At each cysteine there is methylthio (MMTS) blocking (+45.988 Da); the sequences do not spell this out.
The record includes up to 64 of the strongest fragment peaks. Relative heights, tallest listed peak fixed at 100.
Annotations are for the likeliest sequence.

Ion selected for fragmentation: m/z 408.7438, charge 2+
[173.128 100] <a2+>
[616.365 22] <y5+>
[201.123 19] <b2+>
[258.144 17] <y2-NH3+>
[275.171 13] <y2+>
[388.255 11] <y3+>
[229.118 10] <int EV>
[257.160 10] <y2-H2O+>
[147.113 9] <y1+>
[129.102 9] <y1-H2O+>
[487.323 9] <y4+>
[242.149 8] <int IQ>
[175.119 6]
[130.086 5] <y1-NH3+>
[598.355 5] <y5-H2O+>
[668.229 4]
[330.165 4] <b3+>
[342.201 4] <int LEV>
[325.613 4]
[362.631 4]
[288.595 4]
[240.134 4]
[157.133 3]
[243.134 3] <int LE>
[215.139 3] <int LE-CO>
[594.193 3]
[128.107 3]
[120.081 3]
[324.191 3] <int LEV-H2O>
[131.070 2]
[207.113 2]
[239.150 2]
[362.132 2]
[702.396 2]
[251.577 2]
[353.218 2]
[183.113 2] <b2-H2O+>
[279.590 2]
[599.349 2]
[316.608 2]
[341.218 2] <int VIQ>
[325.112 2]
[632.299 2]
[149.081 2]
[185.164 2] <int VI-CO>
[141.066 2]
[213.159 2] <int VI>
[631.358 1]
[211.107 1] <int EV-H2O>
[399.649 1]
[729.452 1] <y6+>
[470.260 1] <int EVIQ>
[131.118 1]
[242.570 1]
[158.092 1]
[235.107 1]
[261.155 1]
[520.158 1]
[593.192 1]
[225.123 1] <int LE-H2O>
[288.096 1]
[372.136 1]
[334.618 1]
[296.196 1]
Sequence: SLEVIQK
Est. probability: 99%
Monoisotopic mass: 815.4753 Da
Share of listed intensity explained: 77%
Backbone bonds with an ion: 6 of 6
Precursor neutral mass: 815.473 Da

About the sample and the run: Organism(s): Marchantia polymorpha. Enzyme: trypsin. Which instrument and fragmentation? Orbitrap Exploris 480 and HCD.